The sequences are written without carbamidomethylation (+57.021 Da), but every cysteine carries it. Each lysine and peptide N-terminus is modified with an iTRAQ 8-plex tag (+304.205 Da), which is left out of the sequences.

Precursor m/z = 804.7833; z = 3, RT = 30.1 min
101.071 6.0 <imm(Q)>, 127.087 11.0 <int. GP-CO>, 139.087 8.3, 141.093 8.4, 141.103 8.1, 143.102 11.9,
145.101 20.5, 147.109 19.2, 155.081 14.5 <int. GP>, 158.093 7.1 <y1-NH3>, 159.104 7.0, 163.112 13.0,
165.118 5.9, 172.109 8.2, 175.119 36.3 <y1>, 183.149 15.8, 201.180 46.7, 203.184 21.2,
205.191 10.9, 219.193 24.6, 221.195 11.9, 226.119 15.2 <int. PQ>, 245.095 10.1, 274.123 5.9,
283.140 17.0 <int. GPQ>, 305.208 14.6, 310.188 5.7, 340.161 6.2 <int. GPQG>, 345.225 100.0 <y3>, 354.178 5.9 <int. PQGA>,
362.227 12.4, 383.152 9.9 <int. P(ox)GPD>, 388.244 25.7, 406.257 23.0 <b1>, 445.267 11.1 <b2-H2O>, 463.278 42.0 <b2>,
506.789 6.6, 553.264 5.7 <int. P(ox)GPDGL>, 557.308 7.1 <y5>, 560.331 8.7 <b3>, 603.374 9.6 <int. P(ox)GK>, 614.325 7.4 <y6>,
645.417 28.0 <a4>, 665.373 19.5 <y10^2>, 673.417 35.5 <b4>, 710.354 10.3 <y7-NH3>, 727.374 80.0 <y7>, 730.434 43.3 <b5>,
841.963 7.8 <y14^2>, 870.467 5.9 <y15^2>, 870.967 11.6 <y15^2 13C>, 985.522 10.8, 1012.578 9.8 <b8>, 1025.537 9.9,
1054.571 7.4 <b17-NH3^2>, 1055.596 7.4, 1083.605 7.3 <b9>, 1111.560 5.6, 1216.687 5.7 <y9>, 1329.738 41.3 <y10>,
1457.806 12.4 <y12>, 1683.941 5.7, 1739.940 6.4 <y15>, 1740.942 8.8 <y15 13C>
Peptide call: TGPIGPQGAP(ox)GKP(ox)GPDGLR
Confidence in the match: 90%
Other possibilities: n/a
Modifications: oxidation on P10 and oxidation on P13
Molecular formula: C91[13C]14H174N30[15N]2O32
Theoretical neutral mass: 2411.3382 Da
Precursor error: -4.2 ppm
Matched intensity: 65%
Bond coverage: 14 of 18
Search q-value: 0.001
Taxon: Capra hircus
Neutral mass: 2411.328 Da
Order not fixed by the main ion series: P6-Q7, G11-K12, P15-D16, G17-L18

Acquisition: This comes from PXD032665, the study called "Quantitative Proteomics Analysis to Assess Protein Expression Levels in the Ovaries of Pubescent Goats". The sample is from Capra hircus. Experimental condition: strain: Anhui white goat; material: ovary; itraq mix: prepubertal and pubertal ovaries. The proteins were cleaved with trypsin. The spectra were recorded on Q Exactive HF.